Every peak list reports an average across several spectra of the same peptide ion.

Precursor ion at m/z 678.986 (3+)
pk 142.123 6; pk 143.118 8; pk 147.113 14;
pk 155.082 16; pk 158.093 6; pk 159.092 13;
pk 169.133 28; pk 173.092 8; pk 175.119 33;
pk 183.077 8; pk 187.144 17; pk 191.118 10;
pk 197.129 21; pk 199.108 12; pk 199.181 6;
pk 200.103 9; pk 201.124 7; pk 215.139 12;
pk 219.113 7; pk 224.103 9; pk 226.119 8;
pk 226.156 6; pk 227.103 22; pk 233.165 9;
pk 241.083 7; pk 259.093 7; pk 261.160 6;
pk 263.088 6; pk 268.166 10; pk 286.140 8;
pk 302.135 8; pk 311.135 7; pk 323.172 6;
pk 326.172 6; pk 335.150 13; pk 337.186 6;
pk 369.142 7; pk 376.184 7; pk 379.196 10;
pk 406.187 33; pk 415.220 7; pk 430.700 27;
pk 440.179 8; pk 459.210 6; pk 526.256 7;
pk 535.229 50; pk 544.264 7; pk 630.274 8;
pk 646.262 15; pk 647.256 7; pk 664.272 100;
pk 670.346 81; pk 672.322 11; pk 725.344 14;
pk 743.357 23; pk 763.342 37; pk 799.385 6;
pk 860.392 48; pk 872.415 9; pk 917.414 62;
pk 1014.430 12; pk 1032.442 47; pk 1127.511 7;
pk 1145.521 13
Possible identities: {"LTAEEQAFLDGPVEEAC[+57.0215]R": "99%"}
PTMs: carbamidomethylation on C17
Molecular formula: C86H135N23O32S
Theoretical neutral mass: 2033.9364 Da
Share of listed intensity explained: 73%
Bonds covered: 15 of 17
Protein's organism: Escherichia coli
Annotated peaks: 175.119 y(1) | 335.150 y(2) | 406.187 y(3) | 535.229 y(4) | 664.272 y(5) | 763.342 y(6) | 860.392 y(7) | 430.700 y(7) 2+ | 917.414 y(8) | 459.210 y(8) 2+ | 1032.442 y(9) | 1145.521 y(10) | 215.139 b(2) | 415.220 b(4) | 544.264 b(5) | 672.322 b(6) | 743.357 b(7) | 158.093 y(1)-NH3 | 646.262 y(5)-H2O | 1014.430 y(9)-H2O | 1127.511 y(10)-H2O | 197.129 b(2)-H2O | 268.166 b(3)-H2O | 526.256 b(5)-H2O | 725.344 b(7)-H2O | 872.415 b(8)-H2O | 187.144 a(2) | 155.082 int GP | 173.092 int TA | 191.118 int AF-CO | 200.103 int QA | 219.113 int AF | 233.165 int FL-CO | 241.083 int EE-H2O | 259.093 int EE | 261.160 int FL | 286.140 int LDG | 302.135 int TAE | 326.172 int PVE | 376.184 int FLD | 647.256 y(5)-H2O isotope

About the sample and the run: This sample is of Escherichia coli origin. Fragmentation method: HCD.